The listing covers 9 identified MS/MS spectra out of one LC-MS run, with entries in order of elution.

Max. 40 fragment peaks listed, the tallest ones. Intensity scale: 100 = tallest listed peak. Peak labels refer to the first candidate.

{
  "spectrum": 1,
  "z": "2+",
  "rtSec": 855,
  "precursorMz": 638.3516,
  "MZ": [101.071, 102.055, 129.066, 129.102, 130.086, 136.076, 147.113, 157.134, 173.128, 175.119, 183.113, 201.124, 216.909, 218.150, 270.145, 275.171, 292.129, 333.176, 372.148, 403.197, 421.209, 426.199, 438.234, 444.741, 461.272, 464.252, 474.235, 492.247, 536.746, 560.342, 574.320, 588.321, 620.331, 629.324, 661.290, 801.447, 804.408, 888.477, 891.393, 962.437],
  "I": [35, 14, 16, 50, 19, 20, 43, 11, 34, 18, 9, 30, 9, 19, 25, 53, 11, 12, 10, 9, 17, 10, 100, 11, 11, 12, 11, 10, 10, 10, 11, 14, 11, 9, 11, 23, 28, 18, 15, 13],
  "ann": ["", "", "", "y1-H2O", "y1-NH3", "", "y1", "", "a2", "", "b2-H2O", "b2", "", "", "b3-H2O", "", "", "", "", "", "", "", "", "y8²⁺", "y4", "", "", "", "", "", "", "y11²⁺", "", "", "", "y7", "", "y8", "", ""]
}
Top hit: VTSVSPDKTNVK picked at isotope +1 - 0.99
Residues the ladder does not order: S3-V4, P6-K8, T9-V11

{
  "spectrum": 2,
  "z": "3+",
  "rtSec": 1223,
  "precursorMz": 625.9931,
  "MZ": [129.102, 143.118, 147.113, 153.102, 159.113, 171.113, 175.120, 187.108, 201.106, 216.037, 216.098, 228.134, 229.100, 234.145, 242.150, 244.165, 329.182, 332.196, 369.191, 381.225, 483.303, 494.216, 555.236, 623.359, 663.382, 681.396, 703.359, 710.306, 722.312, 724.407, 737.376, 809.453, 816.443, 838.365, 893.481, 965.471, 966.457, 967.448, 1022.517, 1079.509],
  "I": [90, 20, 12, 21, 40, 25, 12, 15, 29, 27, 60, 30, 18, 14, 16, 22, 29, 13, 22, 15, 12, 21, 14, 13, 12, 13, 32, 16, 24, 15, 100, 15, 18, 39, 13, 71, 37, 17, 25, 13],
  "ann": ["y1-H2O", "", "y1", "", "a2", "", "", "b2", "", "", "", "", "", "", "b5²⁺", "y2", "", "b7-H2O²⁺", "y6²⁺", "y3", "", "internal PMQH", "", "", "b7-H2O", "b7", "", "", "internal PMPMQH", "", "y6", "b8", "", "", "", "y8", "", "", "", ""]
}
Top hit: SVKPAPTQTPMPMQHPK picked at isotope +1 - 0.99
Residues the ladder does not order: S1-V2, K3-A5, P6-T7, P10-M11, P12-Q14

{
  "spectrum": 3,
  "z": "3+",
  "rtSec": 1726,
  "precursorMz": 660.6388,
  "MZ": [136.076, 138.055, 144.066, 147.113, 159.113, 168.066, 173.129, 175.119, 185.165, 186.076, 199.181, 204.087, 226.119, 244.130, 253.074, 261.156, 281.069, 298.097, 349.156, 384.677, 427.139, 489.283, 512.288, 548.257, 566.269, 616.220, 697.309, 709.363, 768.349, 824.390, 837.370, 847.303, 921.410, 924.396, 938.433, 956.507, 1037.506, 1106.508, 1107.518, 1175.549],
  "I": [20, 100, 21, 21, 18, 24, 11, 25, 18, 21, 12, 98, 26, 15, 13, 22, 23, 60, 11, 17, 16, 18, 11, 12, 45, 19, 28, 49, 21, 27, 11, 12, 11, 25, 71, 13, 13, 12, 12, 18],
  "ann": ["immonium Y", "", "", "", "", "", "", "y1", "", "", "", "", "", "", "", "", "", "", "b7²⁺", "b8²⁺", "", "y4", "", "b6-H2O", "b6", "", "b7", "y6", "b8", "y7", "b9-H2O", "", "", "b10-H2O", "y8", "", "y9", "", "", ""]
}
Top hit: HLGGNSMASSVNDGYNSLR picked at isotope +1 - 0.99
Residues the ladder does not order: H1-S6, G14-Y15, N16-L18

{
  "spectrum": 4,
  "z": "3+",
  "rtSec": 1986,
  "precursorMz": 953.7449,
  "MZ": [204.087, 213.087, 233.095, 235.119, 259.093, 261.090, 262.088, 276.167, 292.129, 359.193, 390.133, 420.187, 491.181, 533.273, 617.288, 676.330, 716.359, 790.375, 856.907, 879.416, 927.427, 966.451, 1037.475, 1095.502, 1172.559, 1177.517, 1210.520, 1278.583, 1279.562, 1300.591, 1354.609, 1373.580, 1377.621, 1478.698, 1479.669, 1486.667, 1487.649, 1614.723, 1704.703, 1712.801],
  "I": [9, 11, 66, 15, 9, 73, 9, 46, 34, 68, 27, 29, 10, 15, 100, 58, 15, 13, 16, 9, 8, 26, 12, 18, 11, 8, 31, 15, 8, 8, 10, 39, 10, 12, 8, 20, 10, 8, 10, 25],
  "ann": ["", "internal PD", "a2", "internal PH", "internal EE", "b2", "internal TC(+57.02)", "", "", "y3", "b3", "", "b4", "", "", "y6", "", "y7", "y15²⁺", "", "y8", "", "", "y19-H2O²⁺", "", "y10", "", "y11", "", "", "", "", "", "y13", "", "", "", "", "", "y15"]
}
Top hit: MEETC(+57.02)YNAFPHTVTSYHNPGYPDK picked at isotope +1 - 0.95
Residues the ladder does not order: M1-E2, C5-F9, P10-H11, T12-V13, S15-Y16, P19-Y21, P22-K24

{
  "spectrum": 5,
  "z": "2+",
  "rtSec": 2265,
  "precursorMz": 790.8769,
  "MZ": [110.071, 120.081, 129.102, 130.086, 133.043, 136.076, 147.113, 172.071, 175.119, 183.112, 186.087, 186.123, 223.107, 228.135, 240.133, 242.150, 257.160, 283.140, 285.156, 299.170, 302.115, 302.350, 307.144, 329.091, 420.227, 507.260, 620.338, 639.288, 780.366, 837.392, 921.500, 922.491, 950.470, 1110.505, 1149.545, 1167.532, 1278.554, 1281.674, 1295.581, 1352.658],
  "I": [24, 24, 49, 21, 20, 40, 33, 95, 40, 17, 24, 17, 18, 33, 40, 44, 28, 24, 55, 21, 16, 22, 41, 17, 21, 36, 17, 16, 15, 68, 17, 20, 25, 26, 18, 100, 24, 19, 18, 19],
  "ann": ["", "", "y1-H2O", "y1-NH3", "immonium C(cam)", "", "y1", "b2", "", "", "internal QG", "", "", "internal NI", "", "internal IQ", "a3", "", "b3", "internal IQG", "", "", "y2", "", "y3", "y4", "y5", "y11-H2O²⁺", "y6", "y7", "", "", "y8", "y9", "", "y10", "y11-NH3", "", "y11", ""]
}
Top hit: GNIQGC(+57.02)LGC(+57.02)LSLC(+57.02)K picked at isotope +1 - 0.99
Residues the ladder does not order: G1-N2

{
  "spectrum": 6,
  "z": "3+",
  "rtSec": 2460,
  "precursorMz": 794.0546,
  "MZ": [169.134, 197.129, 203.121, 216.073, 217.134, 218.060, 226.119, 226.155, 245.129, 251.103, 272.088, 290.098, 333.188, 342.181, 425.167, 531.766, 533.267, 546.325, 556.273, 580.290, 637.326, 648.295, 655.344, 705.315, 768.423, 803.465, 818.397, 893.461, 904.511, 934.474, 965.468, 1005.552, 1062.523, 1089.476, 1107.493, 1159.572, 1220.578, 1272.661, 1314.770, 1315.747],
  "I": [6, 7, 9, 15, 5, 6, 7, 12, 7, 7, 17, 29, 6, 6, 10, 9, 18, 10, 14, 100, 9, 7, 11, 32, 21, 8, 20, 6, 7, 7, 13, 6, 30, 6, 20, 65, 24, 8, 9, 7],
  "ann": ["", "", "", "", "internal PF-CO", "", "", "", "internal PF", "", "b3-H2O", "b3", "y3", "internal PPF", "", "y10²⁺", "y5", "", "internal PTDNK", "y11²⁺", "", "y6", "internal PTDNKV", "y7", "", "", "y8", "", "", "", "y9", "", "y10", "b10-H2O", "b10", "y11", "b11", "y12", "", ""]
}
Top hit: SSDYPTDNKVIPPFIGDAETGR picked at isotope +1 - 0.90
Residues the ladder does not order: S1-D3, Y4-V10, A18-E19, T20-R22

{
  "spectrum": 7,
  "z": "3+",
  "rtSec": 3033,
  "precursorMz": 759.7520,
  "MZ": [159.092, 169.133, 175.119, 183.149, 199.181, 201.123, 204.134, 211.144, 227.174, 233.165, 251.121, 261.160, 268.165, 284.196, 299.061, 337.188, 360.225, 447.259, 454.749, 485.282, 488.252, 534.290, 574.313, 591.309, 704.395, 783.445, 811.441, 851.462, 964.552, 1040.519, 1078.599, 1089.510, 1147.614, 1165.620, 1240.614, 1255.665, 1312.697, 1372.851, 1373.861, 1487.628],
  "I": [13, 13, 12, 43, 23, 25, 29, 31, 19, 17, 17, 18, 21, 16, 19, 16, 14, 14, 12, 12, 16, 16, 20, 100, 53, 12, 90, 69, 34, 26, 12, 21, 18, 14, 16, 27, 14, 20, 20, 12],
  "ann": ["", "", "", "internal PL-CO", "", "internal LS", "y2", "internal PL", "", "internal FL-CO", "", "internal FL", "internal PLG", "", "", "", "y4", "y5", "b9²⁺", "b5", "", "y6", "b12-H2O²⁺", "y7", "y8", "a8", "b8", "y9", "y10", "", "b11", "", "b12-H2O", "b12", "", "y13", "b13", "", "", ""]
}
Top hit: AGLSRPTQPLGSFLFLGSSGVGK picked at isotope +1 - 0.99
Residues the ladder does not order: A1-R5, P6-Q8, G20-V21, G22-K23

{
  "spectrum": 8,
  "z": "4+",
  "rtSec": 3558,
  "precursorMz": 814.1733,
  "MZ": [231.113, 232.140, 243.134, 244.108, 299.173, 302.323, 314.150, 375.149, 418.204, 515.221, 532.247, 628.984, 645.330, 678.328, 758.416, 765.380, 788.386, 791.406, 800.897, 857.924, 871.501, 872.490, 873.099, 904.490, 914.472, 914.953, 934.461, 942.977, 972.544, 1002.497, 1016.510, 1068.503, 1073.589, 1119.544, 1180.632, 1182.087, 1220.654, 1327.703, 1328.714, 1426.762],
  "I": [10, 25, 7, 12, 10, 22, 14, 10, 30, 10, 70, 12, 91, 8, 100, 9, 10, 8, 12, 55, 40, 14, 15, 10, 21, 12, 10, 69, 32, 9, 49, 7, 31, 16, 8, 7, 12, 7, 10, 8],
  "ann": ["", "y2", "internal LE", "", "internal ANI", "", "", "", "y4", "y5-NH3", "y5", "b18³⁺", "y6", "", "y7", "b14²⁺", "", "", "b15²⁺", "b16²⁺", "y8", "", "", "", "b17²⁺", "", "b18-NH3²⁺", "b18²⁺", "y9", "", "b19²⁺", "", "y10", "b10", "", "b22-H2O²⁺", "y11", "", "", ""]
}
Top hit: KTEPSPENVHPLEAANIGFFTTLILNGEGR picked at isotope +2 - 0.99
Residues the ladder does not order: K1-H10, P11-A14, G27-E28, G29-R30

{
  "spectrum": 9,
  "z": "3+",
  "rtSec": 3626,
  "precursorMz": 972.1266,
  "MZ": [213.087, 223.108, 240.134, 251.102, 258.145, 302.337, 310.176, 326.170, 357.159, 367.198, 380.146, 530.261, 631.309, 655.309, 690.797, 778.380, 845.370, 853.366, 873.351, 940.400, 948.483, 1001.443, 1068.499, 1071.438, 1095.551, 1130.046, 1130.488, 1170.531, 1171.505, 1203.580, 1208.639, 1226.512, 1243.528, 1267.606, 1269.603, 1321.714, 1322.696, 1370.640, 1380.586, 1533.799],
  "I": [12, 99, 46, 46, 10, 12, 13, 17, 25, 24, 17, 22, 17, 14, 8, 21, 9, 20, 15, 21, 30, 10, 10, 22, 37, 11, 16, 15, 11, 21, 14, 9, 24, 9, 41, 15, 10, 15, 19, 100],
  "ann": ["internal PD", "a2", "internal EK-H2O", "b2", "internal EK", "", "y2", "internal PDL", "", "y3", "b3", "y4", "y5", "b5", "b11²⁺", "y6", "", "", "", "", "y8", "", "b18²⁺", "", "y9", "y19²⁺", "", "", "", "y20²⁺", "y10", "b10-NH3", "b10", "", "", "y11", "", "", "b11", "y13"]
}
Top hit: SYEKFDDMNLHPDLLFGIFTYGYK picked at isotope +1 - 0.99
Residues the ladder does not order: S1-Y2, D6-L10, P12-D13, G17-I18, Y23-K24

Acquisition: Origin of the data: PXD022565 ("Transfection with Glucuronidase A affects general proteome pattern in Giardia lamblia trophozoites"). This one is from Giardia duodenalis assemblage B. Proteins were digested with trypsin. The spectra come from Q Exactive HF, and fragmentation was by HCD.